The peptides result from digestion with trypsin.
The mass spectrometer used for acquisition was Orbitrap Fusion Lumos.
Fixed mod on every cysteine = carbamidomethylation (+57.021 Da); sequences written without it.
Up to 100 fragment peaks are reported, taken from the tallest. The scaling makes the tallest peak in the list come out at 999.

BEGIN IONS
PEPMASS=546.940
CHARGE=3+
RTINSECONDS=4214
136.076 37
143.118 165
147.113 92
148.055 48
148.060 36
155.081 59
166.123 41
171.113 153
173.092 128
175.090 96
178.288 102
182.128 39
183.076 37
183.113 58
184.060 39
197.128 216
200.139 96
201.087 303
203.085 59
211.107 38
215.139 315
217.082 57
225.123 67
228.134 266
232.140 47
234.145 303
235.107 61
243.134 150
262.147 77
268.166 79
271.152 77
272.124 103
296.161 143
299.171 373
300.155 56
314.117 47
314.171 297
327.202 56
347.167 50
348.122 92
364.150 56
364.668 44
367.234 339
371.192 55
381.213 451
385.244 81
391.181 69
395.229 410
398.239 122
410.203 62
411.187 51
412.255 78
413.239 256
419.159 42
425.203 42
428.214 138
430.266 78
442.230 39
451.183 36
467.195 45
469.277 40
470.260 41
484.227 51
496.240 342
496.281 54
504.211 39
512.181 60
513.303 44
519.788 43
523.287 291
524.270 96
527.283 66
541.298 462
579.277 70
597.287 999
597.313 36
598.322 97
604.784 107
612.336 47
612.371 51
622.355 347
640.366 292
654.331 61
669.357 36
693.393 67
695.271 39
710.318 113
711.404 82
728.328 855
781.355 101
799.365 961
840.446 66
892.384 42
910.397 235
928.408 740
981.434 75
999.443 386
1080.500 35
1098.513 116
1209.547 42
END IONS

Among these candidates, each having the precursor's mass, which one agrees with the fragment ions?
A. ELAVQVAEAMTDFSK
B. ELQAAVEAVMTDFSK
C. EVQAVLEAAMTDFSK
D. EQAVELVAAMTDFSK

A, peptide ELAVQVAEAMTDFSK. Series b and y, matched ions: 18 for A, 11 for B, 13 for C and 10 for D.

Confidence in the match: confident
Fragment matches: 597.287 -> y5; 799.365 -> y7; 728.328 -> y6; 928.408 -> y8; 541.298 -> b5; 381.213 -> y3; 395.229 -> b4-H2O; 999.443 -> y9; 299.171 -> AVQ internal; 622.355 -> b6-H2O; 496.240 -> y4; 215.139 -> a2; 234.145 -> y2; 201.087 -> AE internal; 314.171 -> b3; 640.366 -> b6; 523.287 -> b5-H2O; 228.134 -> VQ internal; 413.239 -> b4; 910.397 -> y8-H2O; 143.118 -> AV-CO internal; 171.113 -> AV internal; 243.134 -> b2; 296.161 -> b3-H2O; 428.214 -> QVAE internal; 173.092 -> AE-CO internal; 398.239 -> AVQV internal; 1098.513 -> y10; 710.318 -> y6-H2O; 604.784 -> y11-H2O++; 272.124 -> AEA internal; 781.355 -> y7-H2O; 200.139 -> VQ-CO internal; 175.090 -> AM-CO internal; 524.270 -> b5-NH3; 147.113 -> y1; 348.122 -> MTD internal; 711.404 -> b7; 385.244 -> a4; 412.255 -> LAVQ internal; 981.434 -> y9-H2O; 579.277 -> y5-H2O; 391.181 -> y7-H2O++; 693.393 -> b7-H2O; 225.123 -> b2-H2O; 840.446 -> b8; 235.107 -> FS internal; 203.085 -> AM internal; 217.082 -> TD internal; 300.155 -> VAE internal; 327.202 -> VQV internal; 364.150 -> TDF internal; 371.192 -> VAEA internal; 612.371 -> a6; 364.668 -> y6++; 513.303 -> a5; 1209.547 -> y11-NH3; 419.159 -> AMTD internal; 183.076 -> AE-H2O internal; 451.183 -> TDFS internal; 1080.500 -> y10-H2O